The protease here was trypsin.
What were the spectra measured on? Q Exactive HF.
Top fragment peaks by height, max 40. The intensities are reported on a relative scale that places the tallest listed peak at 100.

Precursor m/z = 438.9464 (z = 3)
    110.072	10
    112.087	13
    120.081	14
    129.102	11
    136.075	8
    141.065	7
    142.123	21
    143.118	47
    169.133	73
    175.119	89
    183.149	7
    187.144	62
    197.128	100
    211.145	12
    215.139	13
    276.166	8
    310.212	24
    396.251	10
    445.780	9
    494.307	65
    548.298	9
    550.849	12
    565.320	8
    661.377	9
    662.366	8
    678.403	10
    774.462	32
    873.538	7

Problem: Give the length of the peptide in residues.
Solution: The peptide is 11 residues long.

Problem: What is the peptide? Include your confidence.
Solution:
- ITLPVILSFRR (99%)

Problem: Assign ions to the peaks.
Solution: 112.087: imm. R-NH3 | 120.081: imm. F | 175.119: y(1) | 183.149: int LP-CO | 187.144: a(2) | 197.128: b(2)-H2O | 211.145: int LP | 215.139: b(2) | 310.212: b(3)-H2O | 396.251: y(6)^2 | 445.780: y(7)^2 | 494.307: y(8)^2 | 548.298: y(4)-NH3 | 550.849: y(9)^2 | 565.320: y(4) | 661.377: y(5)-NH3 | 678.403: y(5) | 774.462: y(6)-NH3

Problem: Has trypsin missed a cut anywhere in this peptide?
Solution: No cut occurred after R10, so the count is 1.

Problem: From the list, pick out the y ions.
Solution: y1, y4, y5, y6, y7, y8 and y9.

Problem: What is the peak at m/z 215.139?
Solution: m/z 215.139: b(2), the first 2 residues (IT), charge 1+.

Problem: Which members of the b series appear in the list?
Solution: b2.